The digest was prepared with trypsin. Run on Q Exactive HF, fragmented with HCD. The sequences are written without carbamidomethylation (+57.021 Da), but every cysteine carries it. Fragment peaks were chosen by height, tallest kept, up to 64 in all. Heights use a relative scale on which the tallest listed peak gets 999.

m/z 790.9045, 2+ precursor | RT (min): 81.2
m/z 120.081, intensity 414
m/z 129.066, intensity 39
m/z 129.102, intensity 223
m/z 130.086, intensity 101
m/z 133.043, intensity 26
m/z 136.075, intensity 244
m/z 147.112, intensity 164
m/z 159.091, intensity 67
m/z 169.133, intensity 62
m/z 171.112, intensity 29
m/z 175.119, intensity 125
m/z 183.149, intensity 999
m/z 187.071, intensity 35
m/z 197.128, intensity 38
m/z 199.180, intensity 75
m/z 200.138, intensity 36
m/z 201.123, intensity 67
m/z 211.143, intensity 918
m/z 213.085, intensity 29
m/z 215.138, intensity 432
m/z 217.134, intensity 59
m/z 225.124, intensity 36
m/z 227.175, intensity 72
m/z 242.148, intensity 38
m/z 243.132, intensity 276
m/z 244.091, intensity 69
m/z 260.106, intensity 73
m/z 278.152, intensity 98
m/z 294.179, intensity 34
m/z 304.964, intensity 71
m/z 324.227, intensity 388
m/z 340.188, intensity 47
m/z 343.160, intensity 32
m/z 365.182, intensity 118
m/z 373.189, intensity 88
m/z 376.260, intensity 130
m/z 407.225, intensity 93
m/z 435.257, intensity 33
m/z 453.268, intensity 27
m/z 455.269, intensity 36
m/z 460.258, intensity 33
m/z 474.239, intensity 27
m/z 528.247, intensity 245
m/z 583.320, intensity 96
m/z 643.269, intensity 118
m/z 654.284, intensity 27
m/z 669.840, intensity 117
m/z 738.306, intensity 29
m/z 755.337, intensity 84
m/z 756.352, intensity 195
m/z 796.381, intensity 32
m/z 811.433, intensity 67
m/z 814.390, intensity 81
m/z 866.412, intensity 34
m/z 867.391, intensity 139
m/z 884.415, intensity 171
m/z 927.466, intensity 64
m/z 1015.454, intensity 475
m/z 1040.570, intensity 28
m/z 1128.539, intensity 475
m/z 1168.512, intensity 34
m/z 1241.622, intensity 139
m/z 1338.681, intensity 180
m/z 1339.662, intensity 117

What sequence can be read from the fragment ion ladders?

The precursor ion at m/z 790.9045 carries charge 2+, so its neutral mass is 1579.794 Da.

y series, reading in from the C-terminus, initial value water plus a proton (19.018):
y1 147.112: +128.094 = K
y2 278.152: +131.040 = M
y3 365.182: +87.030 = S
y4 528.247: +163.065 = Y
y5 643.269: +115.022 = D
y6 756.352: +113.083 = L/I
y7 884.415: +128.063 = Q
y8 1015.454: +131.039 = M
y9 1128.539: +113.085 = L/I
y10 1241.622: +113.083 = L/I
y11 1338.681: +97.059 = P
The last y ion falls 242.12 short of MH+, which corresponds to maybe E + L/I, or K + N, or N + Q; order not shown

Take a proton (1.007) as the start and read the b series from the N-terminus:
b2 243.132: +242.125 = maybe E + L/I, or K + N; order not shown
b3 340.188: +97.056 = P
b4 453.268: +113.080 = L/I

That gives <gap 242.125>PLLMQLDYSMK; these steps do not settle the rest. Each L may be isoleucine.

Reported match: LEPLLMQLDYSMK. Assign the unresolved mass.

LE accounts for the 242.125 gap (calc. 242.127).
Calculated mass 1579.799 Da; observed 1579.794 Da.

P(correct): 0.99
Fragment matches: 129.102 -> y1-H2O; 130.086 -> y1-NH3; 136.075 -> immonium Y; 147.112 -> y1; 183.149 -> internal PL-CO; 199.180 -> internal LL-CO; 211.143 -> internal PL; 215.138 -> a2; 225.124 -> b2-H2O; 227.175 -> internal LL; 242.148 -> internal QL; 243.132 -> b2; 260.106 -> internal MQ; 278.152 -> y2; 324.227 -> internal PLL; 340.188 -> b3; 365.182 -> y3; 373.189 -> internal LMQ; 435.257 -> b4-H2O; 453.268 -> b4; 455.269 -> internal PLLM; 528.247 -> y4; 643.269 -> y5; 669.840 -> y11 2+; 756.352 -> y6; 866.412 -> y7-H2O; 867.391 -> y7-NH3; 884.415 -> y7; 1015.454 -> y8; 1128.539 -> y9; 1241.622 -> y10; 1338.681 -> y11